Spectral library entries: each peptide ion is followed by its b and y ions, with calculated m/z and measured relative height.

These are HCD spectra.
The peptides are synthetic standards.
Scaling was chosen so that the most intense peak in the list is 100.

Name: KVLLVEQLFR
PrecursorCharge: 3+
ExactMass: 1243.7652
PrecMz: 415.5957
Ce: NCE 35
mz_values: [904.5251, 810.5084, 791.4410, 692.3726, 682.4498, 563.3300, 553.4072, 454.3388, 435.2714, 341.7285, 341.2547, 322.1874, 282.1686, 277.2072, 228.1707, 218.1394, 175.1190, 161.5973]
intensity_values: [1, 2, 4, 48, 8, 80, 42, 93, 100, 1, 29, 99, 1, 1, 7, 3, 71, 1]
ion: ["y7", "b7", "y6", "y5", "b6", "y4", "b5", "b4", "y3", "b6++", "b3", "y2", "y4++", "b5++", "b2", "y3++", "y1", "y2++"]

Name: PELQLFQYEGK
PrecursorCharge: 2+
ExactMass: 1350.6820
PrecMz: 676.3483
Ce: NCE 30
mz_values: [1254.6365, 1125.5939, 1012.5098, 884.4512, 856.4564, 771.3672, 624.2988, 581.3293, 496.2402, 468.2453, 340.1867, 333.1768, 227.1026, 204.1343, 147.1128]
intensity_values: [17, 40, 25, 42, 7, 38, 17, 11, 26, 24, 36, 14, 100, 30, 29]
ion: ["y10", "y9", "y8", "y7", "b7", "y6", "y5", "b5", "y4", "b4", "b3", "y3", "b2", "y2", "y1"]

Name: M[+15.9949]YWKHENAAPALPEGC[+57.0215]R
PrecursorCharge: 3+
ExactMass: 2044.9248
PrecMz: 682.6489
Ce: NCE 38
mz_values: [970.4775, 899.4404, 891.3818, 802.3876, 731.3505, 618.2664, 538.7346, 521.2137, 503.2160, 497.1853, 392.1711, 311.1060, 309.6368, 175.1190]
intensity_values: [8, 94, 8, 19, 22, 100, 9, 18, 10, 8, 28, 7, 12, 39]
ion: ["y9", "y8", "b6", "y7", "y6", "y5", "b8++", "y4", "b7++", "b3", "y3", "b2", "y5++", "y1"]

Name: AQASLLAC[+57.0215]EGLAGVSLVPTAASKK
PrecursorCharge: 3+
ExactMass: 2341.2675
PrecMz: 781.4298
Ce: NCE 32
mz_values: [1981.0422, 1758.9419, 1687.9048, 1527.8740, 1398.8315, 1341.8101, 1242.6147, 1228.7260, 1185.5933, 1157.6888, 1114.5562, 1100.6674, 1072.0931, 1036.5746, 1001.5990, 993.0587, 944.4506, 936.5166, 914.5670, 879.9745, 844.4560, 815.4080, 801.4828, 764.4407, 702.4145, 699.9194, 655.3774, 614.8666, 605.3617, 584.3402, 504.3140, 501.3031, 471.2562, 433.2769, 401.2451, 362.2398, 358.1721, 351.7109, 275.2078, 271.1401, 200.1030, 147.1128]
intensity_values: [3, 1, 2, 3, 8, 3, 3, 21, 1, 29, 2, 6, 14, 9, 38, 6, 2, 11, 10, 14, 8, 1, 19, 2, 100, 3, 6, 2, 3, 5, 5, 2, 7, 5, 1, 6, 4, 6, 3, 17, 57, 1]
ion: ["b21", "y18", "y17", "y16", "y15", "y14", "b13", "y13", "b12", "y12", "b11", "y11", "y22++", "y21++", "y10", "y20++", "b9", "y19++", "y9", "y18++", "y17++", "b8", "y8", "y16++", "y7", "y15++", "b7", "y13++", "y6", "b6", "y5", "y10++", "b5", "y4", "y8++", "y3", "b4", "y7++", "y2", "b3", "b2", "y1"]

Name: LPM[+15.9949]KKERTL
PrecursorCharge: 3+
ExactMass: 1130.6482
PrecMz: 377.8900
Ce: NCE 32
mz_values: [921.5186, 774.4832, 646.3882, 518.2933, 509.7893, 500.7841, 461.2629, 389.2507, 387.7452, 233.1496, 132.1019]
intensity_values: [15, 96, 84, 37, 100, 9, 54, 12, 18, 4, 4]
ion: ["y7", "y6", "y5", "y4", "y8++", "b8++", "y7++", "y3", "y6++", "y2", "y1"]

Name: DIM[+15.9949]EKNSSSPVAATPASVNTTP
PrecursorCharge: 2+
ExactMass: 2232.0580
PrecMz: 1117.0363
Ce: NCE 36
mz_values: [1204.5514, 1008.4302, 921.3982, 834.3662, 786.3992, 747.3342, 724.3403, 638.2979, 633.2913, 602.7794, 505.1963, 376.1537, 229.1183, 217.1183, 116.0706]
intensity_values: [16, 42, 22, 24, 22, 37, 16, 42, 26, 27, 52, 100, 41, 68, 65]
ion: ["b11", "b9", "b8", "b7", "y8", "b6", "b14++", "b12++", "b5", "b11++", "b4", "b3", "b2", "y2", "y1"]

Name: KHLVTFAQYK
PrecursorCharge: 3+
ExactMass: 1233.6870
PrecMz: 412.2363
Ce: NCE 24
mz_values: [925.5254, 856.4564, 797.4669, 757.3879, 726.4297, 656.3402, 579.3613, 553.8033, 544.7980, 509.2718, 485.2738, 478.3136, 463.2664, 438.2347, 428.7318, 399.2371, 379.2452, 379.1976, 363.7185, 328.6738, 310.1761, 290.1843, 266.1612, 255.1396, 239.6604, 219.6210, 190.1263, 147.1128, 133.5842]
intensity_values: [1, 1, 1, 39, 3, 65, 13, 1, 3, 100, 1, 20, 1, 17, 1, 2, 34, 8, 6, 16, 28, 11, 12, 5, 8, 1, 2, 6, 1]
ion: ["b8", "y7", "b7", "y6", "b6", "y5", "b5", "y9++", "b9++", "y4", "y8++", "b4", "b8++", "y3", "y7++", "b7++", "b3", "y6++", "b6++", "y5++", "y2", "b5++", "b2", "y4++", "b4++", "y3++", "b3++", "y1", "b2++"]

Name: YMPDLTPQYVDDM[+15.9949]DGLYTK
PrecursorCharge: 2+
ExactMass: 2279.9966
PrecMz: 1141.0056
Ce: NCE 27
mz_values: [1661.7363, 1560.6886, 1073.4456, 1059.4739, 993.9537, 958.4186, 843.3917, 831.3718, 780.8480, 721.3225, 620.2748, 581.3293, 411.2238, 295.1111, 248.1605, 147.1128]
intensity_values: [13, 100, 22, 10, 46, 17, 20, 12, 18, 34, 12, 21, 14, 23, 12, 11]
ion: ["y14", "y13", "y9", "y18++", "y17++", "y8", "y7", "y14++", "y13++", "b6", "b5", "y5", "y3", "b2", "y2", "y1"]

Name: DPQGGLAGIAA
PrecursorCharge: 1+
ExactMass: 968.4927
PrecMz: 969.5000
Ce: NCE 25
mz_values: [880.4523, 854.4730, 809.4152, 757.4203, 696.3311, 639.3097, 629.3617, 572.3402, 568.2725, 515.3188, 455.1885, 402.2347, 398.1670, 341.1456, 331.1976, 274.1761, 213.0870, 161.0921]
intensity_values: [42, 3, 100, 4, 54, 60, 5, 2, 41, 2, 10, 2, 3, 2, 1, 1, 1, 1]
ion: ["b10", "y10", "b9", "y9", "b8", "b7", "y8", "y7", "b6", "y6", "b5", "y5", "b4", "b3", "y4", "y3", "b2", "y2"]

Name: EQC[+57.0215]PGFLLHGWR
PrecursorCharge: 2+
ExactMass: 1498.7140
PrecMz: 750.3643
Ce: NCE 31
mz_values: [1325.6095, 1242.6201, 1082.5894, 985.5366, 928.5152, 832.3658, 781.4468, 719.2817, 668.3627, 621.8137, 555.2786, 541.7983, 493.2720, 464.7612, 418.2197, 418.1391, 361.1983, 258.1085, 175.1190]
intensity_values: [1, 23, 100, 16, 7, 2, 19, 1, 21, 18, 26, 24, 4, 2, 22, 8, 4, 18, 9]
ion: ["b11", "y10", "y9", "y8", "y7", "b7", "y6", "b6", "y5", "y10++", "y4", "y9++", "y8++", "y7++", "y3", "b3", "y2", "b2", "y1"]

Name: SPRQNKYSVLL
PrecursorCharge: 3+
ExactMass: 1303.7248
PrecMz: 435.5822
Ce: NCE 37
mz_values: [961.4850, 874.4530, 711.3896, 583.2947, 530.7803, 481.2462, 469.2518, 437.7301, 356.1985, 341.1932, 292.1510, 245.1860, 185.0921, 132.1019]
intensity_values: [5, 9, 44, 44, 11, 32, 9, 20, 17, 12, 3, 13, 5, 100]
ion: ["b8", "b7", "b6", "b5", "b9++", "b8++", "b4", "b7++", "b6++", "b3", "b5++", "y2", "b2", "y1"]

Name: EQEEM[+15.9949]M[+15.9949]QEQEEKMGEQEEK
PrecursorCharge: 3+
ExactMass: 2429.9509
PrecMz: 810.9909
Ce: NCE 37
mz_values: [1493.6425, 1364.5999, 1236.5413, 1107.4987, 978.4561, 884.8718, 850.3611, 811.3541, 747.3248, 719.3206, 662.2991, 533.2566, 405.1980, 387.1510, 276.1554, 258.1085, 147.1128]
intensity_values: [8, 15, 24, 26, 41, 14, 100, 22, 21, 96, 5, 19, 13, 15, 40, 65, 37]
ion: ["y12", "y11", "y10", "y9", "y8", "y14++", "y7", "y13++", "y12++", "y6", "y5", "y4", "y3", "b3", "y2", "b2", "y1"]

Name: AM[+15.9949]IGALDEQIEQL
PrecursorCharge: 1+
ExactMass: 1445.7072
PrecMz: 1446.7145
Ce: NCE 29
mz_values: [1315.6199, 1228.6420, 1187.5613, 1115.5579, 1058.5364, 1058.5187, 987.4993, 945.4346, 874.4153, 817.3760, 759.3883, 688.3334, 630.3457, 573.3065, 460.2224, 389.1853, 332.1638, 260.1605, 219.0798]
intensity_values: [19, 10, 33, 8, 66, 66, 11, 100, 13, 50, 5, 41, 14, 58, 64, 25, 18, 11, 17]
ion: ["b12", "y11", "b11", "y10", "y9", "b10", "y8", "b9", "y7", "b8", "y6", "b7", "y5", "b6", "b5", "b4", "b3", "y2", "b2"]

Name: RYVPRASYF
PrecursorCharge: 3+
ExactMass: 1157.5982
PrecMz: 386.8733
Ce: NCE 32
mz_values: [830.4631, 740.3726, 497.2669, 419.2401, 415.7352, 372.2192, 336.7007, 329.1496, 320.1717, 166.0863]
intensity_values: [8, 3, 16, 11, 56, 10, 19, 5, 17, 100]
ion: ["b7", "y6", "b8++", "b3", "b7++", "b6++", "b5++", "y2", "b2", "y1"]